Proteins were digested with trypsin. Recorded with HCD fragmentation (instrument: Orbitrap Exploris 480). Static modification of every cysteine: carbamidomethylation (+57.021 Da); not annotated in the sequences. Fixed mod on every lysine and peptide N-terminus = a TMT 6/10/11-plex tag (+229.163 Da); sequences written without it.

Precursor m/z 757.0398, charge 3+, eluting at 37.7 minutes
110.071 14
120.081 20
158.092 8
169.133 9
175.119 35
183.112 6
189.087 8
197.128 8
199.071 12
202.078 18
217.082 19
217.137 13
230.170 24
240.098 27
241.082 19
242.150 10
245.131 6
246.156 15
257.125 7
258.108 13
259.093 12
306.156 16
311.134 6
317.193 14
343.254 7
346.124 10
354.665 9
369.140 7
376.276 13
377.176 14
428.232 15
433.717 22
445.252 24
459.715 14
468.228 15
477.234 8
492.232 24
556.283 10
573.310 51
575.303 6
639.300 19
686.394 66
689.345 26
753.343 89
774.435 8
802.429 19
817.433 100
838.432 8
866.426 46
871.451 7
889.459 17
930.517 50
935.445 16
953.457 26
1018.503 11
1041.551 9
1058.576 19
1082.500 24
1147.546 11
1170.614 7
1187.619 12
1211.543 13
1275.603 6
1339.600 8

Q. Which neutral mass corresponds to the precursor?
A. 2268.098 Da, found by subtracting 1.00728 from the m/z and multiplying the difference by 3.

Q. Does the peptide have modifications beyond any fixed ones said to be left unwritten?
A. Yes. Present: oxidation on M1.

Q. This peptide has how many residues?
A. It contains 17 residues.

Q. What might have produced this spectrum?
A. M(+15.99)DFNLSEEQLMIQQAAR
Probability: 99%

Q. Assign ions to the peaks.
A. 175.119 y1, 246.156 y2, 317.193 y3, 445.252 y4, 573.310 y5, 686.394 y6, 817.433 y7, 930.517 y8, 1058.576 y9, 1187.619 y10, 492.232 b2, 639.300 b3, 753.343 b4, 866.426 b5, 953.457 b6, 1082.500 b7, 1211.543 b8, 1339.600 b9, 158.092 y1-NH3, 556.283 y5-NH3, 1041.551 y9-NH3, 428.232 b2-CH4SO, 575.303 b3-CH4SO, 689.345 b4-CH4SO, 802.429 b5-CH4SO, 889.459 b6-CH4SO, 935.445 b6-H2O, 1018.503 b7-CH4SO, 1147.546 b8-CH4SO, 1275.603 b9-CH4SO, 838.432 a5, 189.087 internal-SE-CO, 199.071 internal-SE-H2O, 217.082 internal-SE, 217.137 internal-LM-CO, 240.098 internal-EQ-H2O, 241.082 internal-EE-H2O, 242.150 internal-QL, 245.131 internal-LM, 257.125 internal-QQ, 258.108 internal-EQ, 259.093 internal-EE, 346.124 internal-SEE, 120.081 imm F, 230.170 tag ion

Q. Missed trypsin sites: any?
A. Zero missed sites.

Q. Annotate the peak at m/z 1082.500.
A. m/z 1082.500 is assigned as b7, that is, the first 7 residues (MDFNLSE), charge 1+.